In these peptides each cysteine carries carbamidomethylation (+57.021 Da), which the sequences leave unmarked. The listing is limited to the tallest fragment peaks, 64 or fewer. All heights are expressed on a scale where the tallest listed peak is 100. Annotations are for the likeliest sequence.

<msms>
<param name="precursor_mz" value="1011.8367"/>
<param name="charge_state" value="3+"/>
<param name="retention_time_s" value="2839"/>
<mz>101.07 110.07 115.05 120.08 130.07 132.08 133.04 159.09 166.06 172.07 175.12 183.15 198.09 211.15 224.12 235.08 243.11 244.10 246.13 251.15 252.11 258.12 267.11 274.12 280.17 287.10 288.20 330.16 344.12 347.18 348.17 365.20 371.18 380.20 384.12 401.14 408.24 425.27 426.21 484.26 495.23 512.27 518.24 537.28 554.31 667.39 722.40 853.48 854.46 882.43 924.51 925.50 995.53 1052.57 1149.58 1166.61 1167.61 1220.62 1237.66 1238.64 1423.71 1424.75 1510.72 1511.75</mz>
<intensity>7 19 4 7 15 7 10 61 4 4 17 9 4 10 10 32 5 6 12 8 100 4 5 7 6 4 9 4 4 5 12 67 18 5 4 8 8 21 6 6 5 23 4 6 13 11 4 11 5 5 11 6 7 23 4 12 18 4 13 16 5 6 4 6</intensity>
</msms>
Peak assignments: 101.07 immonium Q, 110.07 immonium H, 115.05 internal GG, 120.08 immonium F, 133.04 immonium C(cam), 159.09 immonium W, 172.07 internal GN, 175.12 y1, 183.15 internal PL-CO, 211.15 internal PL, 224.12 a2, 235.08 b2-NH3, 243.11 internal ANG, 244.10 internal DQ, 246.13 internal LC-CO, 251.15 internal HL, 252.11 b2, 258.12 internal WA, 267.11 internal EH, 274.12 internal LC, 287.10 internal GND, 288.20 y2, 344.12 internal GGND, 347.18 b3-H2O, 348.17 b3-NH3, 365.20 b3, 371.18 internal PLC, 380.20 internal IEH, 408.24 y3-NH3, 425.27 y3, 484.26 internal PLCI, 495.23 b4-NH3, 512.27 b4, 518.24 internal FPLC, 537.28 y4-NH3, 554.31 y4, 667.39 y5, 722.40 b6, 853.48 y6, 882.43 b7, 924.51 y7, 995.53 b8, 1052.57 y9, 1149.58 y10-NH3, 1166.61 y10, 1220.62 y11-NH3, 1237.66 y11
Peptide: NHLFPLCIGGGNDQSWANGAAWIEHLR, 99%
Modifications: only the fixed ones
Calculated mass: 3032.4464 Da
Precursor error: +13.8 ppm
Explained intensity: 84%
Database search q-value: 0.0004
Species: Clonorchis sinensis
Measured neutral mass: 3032.488 Da
Order taken from the database: N1-H2, P5-L6, G9-W16, G19-A20

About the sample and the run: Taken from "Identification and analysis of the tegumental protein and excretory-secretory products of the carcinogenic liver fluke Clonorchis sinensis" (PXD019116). Species listed for the study: Rattus norvegicus and Clonorchis sinensis. Experimental condition: time: adult stage. Proteins were subjected to digestion with trypsin. The instrument in this experiment was LTQ Orbitrap Elite.